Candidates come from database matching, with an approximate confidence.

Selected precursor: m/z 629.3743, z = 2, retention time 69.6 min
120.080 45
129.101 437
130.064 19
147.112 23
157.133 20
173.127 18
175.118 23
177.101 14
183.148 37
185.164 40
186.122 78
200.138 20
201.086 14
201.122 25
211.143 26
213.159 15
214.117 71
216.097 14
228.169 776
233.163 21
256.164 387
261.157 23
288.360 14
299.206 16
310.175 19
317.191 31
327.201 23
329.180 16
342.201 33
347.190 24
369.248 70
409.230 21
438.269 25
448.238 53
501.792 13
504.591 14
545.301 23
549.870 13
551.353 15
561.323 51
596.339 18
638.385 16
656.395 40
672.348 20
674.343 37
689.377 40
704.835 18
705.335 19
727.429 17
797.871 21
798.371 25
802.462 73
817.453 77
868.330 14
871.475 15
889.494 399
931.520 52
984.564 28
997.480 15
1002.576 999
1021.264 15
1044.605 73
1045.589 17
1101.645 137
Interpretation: [Carbamidomethyl]-VVISLQLTAEK
Assignment confidence: 0.80
Peak annotations: 129.10 a1, 147.11 y1, 173.13 internal IS-CO, 185.16 internal VI-CO, 201.09 internal AE, 201.12 internal IS, 213.16 internal VI, 228.17 a2, 256.16 b2, 329.18 y3-H2O, 347.19 y3, 369.25 b3, 438.27 b4-H2O, 448.24 y4, 501.79 y9^2+, 551.35 b5-H2O, 561.32 y5, 672.35 y6-NH3, 689.38 y6, 802.46 y7, 889.49 y8, 984.56 y9-H2O, 1002.58 y9, 1101.65 y10

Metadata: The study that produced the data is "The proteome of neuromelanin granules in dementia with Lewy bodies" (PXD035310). Sample organism: Homo sapiens. Peptides were generated by digestion with trypsin. These are HCD spectra acquired on Orbitrap Fusion Lumos.